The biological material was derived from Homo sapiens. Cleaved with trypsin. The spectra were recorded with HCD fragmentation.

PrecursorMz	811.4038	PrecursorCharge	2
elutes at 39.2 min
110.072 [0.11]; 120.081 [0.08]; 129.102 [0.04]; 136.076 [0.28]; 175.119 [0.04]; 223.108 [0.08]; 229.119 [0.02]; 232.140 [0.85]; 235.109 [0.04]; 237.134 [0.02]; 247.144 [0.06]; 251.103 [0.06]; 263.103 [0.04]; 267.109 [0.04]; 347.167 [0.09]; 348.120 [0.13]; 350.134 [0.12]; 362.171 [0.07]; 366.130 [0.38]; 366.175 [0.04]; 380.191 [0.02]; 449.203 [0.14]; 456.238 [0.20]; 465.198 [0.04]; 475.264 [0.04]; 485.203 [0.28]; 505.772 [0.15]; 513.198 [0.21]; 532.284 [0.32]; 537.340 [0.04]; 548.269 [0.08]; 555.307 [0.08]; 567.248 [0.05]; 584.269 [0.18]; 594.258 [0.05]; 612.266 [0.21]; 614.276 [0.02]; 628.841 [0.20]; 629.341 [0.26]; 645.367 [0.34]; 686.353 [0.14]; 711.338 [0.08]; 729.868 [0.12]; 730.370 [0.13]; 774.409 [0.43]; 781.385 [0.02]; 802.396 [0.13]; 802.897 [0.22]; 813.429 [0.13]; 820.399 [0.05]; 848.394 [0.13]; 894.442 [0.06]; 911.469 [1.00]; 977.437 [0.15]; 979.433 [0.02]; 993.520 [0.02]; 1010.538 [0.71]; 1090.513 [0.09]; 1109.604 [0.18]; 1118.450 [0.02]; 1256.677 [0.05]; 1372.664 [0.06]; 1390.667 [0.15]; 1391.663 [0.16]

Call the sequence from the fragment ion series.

The precursor has m/z 811.4038 and charge 2+, which gives a neutral mass of 1620.793 Da.

The y-ion series, read from the C-terminus, with a start of 19.018 (water plus a proton):
y1 175.119: +156.101 = R
y2 232.140: +57.021 = G
y3 347.167: +115.027 = D
y4 475.264: +128.097 = K
y5 532.284: +57.020 = G
y6 645.367: +113.083 = L/I
y7 774.409: +129.042 = E
y8 911.469: +137.060 = H
y9 1010.538: +99.069 = V
y10 1109.604: +99.066 = V
y11 1256.677: +147.073 = F
Spacing between the final y ion and MH+: 365.12 = a stretch of undetermined residues

Reading the b ions from the N-terminus, with a proton (1.007) as the start:
b2 251.103: +250.096 = a gap that could be S + Y
b3 366.130: +115.027 = D
b4 513.198: +147.068 = F
b5 612.266: +99.068 = V
b6 711.338: +99.072 = V
b7 848.394: +137.056 = H
b8 977.437: +129.043 = E
b9 1090.513: +113.076 = L/I
b(n) 1390.667: +300.154 = a stretch of undetermined residues
Between the last b ion and the whole peptide (MH+ - H2O): 213.12 = a gap that could be G + R, or N + V

Together the steps give <250.096>DFVVHELGKDGR, with each open stretch written as its mass. Mass does not tell L from I, so L stands for either.

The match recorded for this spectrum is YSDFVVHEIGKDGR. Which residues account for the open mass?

- YS: calculated 250.095, observed 250.096
Peptide mass: 1620.790 Da (calculated).

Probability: 99%
Annotated peaks:
- y1, 175.12
- y2, 232.14
- y3, 347.17
- y4, 475.26
- y5, 532.28
- y6, 645.37
- y7, 774.41
- y8, 911.47
- y8++, 456.24
- y9, 1010.54
- y9++, 505.77
- y10, 1109.60
- y10++, 555.31
- y11, 1256.68
- y11++, 628.84
- y12++, 686.35
- y13++, 729.87
- b2, 251.10
- b3, 366.13
- b4, 513.20
- b5, 612.27
- b6, 711.34
- b7, 848.39
- b8, 977.44
- b9, 1090.51
- b12, 1390.67
- y8-NH3, 894.44
- y9-NH3, 993.52
- b3-H2O, 348.12
- b5-H2O, 594.26
- b12-H2O, 1372.66
- a2, 223.11
- a4, 485.20
- a5, 584.27
- a7, 820.40
- precursor-H2O++, 802.40
- DF-CO internal, 235.11
- VH internal, 237.13
- FV internal, 247.14
- DF internal, 263.10
- HE internal, 267.11
- SDF internal, 350.13
- DFV internal, 362.17
- VHE internal, 366.18
- HEI internal, 380.19
- SDFV internal, 449.20
- immonium H, 110.07
- immonium F, 120.08
- immonium Y, 136.08
- y11++ 13C, 629.34
- y13++ 13C, 730.37
- precursor-H2O++ 13C, 802.90
- b12 13C, 1391.66